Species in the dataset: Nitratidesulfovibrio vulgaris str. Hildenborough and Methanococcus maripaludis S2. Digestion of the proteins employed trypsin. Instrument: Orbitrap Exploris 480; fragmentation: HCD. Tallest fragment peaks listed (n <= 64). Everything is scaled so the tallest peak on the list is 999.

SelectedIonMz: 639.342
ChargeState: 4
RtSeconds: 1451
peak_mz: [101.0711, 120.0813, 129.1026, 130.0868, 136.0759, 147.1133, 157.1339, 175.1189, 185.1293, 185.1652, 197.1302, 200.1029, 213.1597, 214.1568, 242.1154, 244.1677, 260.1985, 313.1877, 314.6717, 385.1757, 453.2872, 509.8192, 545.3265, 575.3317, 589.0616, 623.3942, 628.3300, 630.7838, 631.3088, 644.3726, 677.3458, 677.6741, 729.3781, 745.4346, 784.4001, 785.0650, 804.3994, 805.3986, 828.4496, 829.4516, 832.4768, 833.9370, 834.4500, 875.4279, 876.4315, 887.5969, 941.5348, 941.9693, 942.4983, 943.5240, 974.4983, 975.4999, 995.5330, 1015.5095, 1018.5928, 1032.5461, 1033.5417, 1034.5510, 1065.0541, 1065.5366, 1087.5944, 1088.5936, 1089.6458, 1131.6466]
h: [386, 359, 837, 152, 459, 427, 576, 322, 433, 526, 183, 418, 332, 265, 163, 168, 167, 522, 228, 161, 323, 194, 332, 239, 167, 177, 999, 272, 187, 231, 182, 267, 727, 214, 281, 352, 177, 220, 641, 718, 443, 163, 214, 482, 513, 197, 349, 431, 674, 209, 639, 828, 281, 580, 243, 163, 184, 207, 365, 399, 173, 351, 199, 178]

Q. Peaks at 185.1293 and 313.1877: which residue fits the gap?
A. Gap: 128.0584 | Match: glutamine (Q) | Residue mass: 128.0586

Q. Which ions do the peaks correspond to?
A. y1 (147.1133), y4 (575.3317), y6 (745.4346), y7 (832.4768), y8 (995.5330), y14^2 (784.4001), y15^2 (833.9370), y17^2 (941.9693), y18^2 (1015.5095), y18^3 (677.3458), y19^2 (1065.0541), b2 (185.1293), b3 (313.1877), y1-H2O (129.1026), y1-NH3 (130.0868), a2 (157.1339), imm Q (101.0711), imm F (120.0813), imm Y (136.0759), y18^3 13C (677.6741)

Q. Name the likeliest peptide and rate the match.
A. IAQIVFSEVKDGNGTYSGIYHKK (0.99)
Likely interfering peptide: VKFEDNAAVIVTPEGTPK [z=3] - y2 (244.1677), y6 (628.3300), y7 (729.3781), y8 (828.4496), b8 (875.4279), y9 (941.5348), b9 (974.4983)